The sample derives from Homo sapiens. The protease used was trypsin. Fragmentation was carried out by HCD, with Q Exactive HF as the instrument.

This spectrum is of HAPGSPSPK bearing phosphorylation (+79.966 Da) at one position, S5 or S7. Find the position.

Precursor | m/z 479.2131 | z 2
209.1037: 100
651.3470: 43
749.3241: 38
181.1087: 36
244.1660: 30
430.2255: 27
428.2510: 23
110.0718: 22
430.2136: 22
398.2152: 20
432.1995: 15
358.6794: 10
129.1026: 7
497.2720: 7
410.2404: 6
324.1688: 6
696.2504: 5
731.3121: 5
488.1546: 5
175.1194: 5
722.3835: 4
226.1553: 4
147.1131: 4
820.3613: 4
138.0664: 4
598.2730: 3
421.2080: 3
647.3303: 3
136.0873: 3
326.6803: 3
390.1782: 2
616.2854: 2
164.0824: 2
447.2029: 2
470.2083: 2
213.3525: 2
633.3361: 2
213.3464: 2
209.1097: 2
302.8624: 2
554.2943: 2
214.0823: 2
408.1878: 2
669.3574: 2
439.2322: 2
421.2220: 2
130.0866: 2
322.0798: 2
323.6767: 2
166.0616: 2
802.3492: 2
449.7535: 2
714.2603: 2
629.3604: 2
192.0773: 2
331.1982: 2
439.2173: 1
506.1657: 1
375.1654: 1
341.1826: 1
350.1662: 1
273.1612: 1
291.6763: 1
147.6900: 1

It is S5, and not S7, that fits y3 at 331.1982 and y4 at 428.2510. The modification is placed on S5, which gives HAPGS[Phospho]PSPK.

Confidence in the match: confident, 99%
Assignments:
147.11	y1
244.17	y2
331.20	y3
428.25	y4
749.32	y7
375.17	y7^2+
820.36	y8
209.10	b2
714.26	b7
129.10	y1-18
130.09	y1-17
226.16	y2-18
410.24	y4-18
497.27	y5-98
554.29	y6-98
651.35	y7-98
731.31	y7-18
722.38	y8-98
802.35	y8-18
432.20	b5-98
616.29	b7-98
696.25	b7-18
181.11	a2
430.23	p-98^2+
470.21	p-18^2+
322.08	int PGS[Phospho]
506.17	int PGS[Phospho]PS
110.07	imm. H